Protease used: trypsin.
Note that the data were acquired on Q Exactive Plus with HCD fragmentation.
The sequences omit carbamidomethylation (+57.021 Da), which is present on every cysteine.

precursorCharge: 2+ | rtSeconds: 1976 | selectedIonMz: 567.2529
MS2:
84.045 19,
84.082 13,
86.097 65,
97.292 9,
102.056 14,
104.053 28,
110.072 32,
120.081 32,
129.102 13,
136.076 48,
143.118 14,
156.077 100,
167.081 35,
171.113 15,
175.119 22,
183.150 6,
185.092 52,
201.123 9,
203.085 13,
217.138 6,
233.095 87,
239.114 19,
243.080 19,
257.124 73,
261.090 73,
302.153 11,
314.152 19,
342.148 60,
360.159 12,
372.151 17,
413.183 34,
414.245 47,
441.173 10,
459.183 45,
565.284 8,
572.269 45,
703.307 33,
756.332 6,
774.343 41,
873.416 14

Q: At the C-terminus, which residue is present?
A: Histidine (H)

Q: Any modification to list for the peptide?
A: None.

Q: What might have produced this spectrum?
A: EMVAMLSDTH
Reliability: firm

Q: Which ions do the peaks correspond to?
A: {"84.045": "immonium E-H2O", "86.097": "immonium L/I", "102.056": "a1", "104.053": "immonium M", "110.072": "immonium H", "143.118": "VA-CO internal", "156.077": "y1", "171.113": "VA internal", "201.123": "LS internal", "203.085": "AM internal", "233.095": "a2", "239.114": "y2-H2O", "243.080": "b2-H2O", "257.124": "y2", "261.090": "b2", "302.153": "MVA internal", "342.148": "b3-H2O", "360.159": "b3", "372.151": "y3", "413.183": "b4-H2O", "441.173": "y4-H2O", "459.183": "y4", "572.269": "y5", "703.307": "y6", "756.332": "y7-H2O", "774.343": "y7", "873.416": "y8"}

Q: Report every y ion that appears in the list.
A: y1, y2, y3, y4, y5, y6, y7 and y8.

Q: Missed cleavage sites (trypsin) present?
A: Missed cleavages: none.

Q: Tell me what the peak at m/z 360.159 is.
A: m/z 360.159 is assigned as b3, that is, the first 3 residues (EMV), charge 1+.

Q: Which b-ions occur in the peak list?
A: b2 and b3.